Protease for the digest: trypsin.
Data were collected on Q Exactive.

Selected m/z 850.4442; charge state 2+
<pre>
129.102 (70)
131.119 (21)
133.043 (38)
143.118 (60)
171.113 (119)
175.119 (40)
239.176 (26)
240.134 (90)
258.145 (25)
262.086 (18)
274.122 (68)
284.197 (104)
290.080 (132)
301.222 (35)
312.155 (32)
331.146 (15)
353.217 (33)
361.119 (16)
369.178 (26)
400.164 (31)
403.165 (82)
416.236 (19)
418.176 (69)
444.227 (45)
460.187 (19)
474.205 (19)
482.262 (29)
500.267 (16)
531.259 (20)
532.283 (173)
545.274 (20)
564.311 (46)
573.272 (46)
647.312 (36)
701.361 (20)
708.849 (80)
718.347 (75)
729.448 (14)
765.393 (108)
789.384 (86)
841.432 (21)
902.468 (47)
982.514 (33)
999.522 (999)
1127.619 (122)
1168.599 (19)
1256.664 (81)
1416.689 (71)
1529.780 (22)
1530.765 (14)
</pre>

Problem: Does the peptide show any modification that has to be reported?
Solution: Yes. Present: carbamidomethylation on C4.

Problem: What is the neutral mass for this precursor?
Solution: 1698.874 Da, where the mass equals 2 times (m/z − 1.00728).

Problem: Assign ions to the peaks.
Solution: y1 (175.119) | y5 (532.283) | y6 (647.312) | y7 (718.347) | y8 (789.384) | y9 (902.468) | y10 (999.522) | y10++ (500.267) | y11 (1127.619) | y11++ (564.311) | y12 (1256.664) | y13 (1416.689) | y13++ (708.849) | y14 (1529.780) | y14++ (765.393) | b2 (171.113) | b3 (284.197) | b4 (444.227) | b5 (573.272) | b6 (701.361) | b11 (1168.599) | a2 (143.118) | a5 (545.274) | precursor-H2O++ (841.432) | int(EK-H2O) (240.134) | int(EK) (258.145) | int(C(+57.02)E-CO) (262.086) | int(LC(+57.02)) (274.122) | int(C(+57.02)E) (290.080) | int(PLAA) (353.217) | int(C(+57.02)EK-H2O) (400.164) | int(LC(+57.02)E) (403.165) | int(C(+57.02)EK) (418.176) | int(LC(+57.02)EK) (531.259) | Imm-C(cam) (133.043)

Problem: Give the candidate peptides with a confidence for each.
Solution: AVLC(+57.02)EKPLAADSAQAR
Assignment confidence: 99%

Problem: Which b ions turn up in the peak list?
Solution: b2, b3, b4, b5, b6 and b11.

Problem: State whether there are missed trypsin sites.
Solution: No missed cleavages.

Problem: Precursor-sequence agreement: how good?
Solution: Error in ppm: +0.9 (calculated m/z 850.4434).